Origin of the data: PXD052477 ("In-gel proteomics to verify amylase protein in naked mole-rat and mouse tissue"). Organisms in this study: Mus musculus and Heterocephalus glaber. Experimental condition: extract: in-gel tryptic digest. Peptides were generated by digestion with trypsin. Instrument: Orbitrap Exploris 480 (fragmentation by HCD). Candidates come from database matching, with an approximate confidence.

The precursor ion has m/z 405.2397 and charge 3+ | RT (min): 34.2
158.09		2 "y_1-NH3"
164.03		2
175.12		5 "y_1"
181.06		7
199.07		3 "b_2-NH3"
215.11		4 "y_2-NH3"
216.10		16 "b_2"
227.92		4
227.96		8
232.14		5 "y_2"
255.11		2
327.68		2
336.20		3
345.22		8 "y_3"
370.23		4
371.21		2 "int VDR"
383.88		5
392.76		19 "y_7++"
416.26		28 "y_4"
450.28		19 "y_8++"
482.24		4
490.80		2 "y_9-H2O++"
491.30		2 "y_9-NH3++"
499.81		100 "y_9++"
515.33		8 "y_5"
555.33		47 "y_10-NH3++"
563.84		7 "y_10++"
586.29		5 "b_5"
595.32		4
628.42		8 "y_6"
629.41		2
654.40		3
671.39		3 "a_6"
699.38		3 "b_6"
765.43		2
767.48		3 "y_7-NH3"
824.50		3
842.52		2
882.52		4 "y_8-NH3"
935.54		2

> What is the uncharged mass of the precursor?
It comes to 1212.697 Da, via (m/z − 1.00728) × 3.

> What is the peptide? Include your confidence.
SQVDRLVALGR
Probability correct: 99%
Close rivals: none in contention

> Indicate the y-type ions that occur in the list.
y1, y2, y3, y4, y5, y6, y7, y8, y9 and y10.

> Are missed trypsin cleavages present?
Yes; the enzyme missed 1, after R5.

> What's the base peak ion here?
That peak, m/z 499.81, is y_9++: the last 9 residues (VDRLVALGR), charge 2+.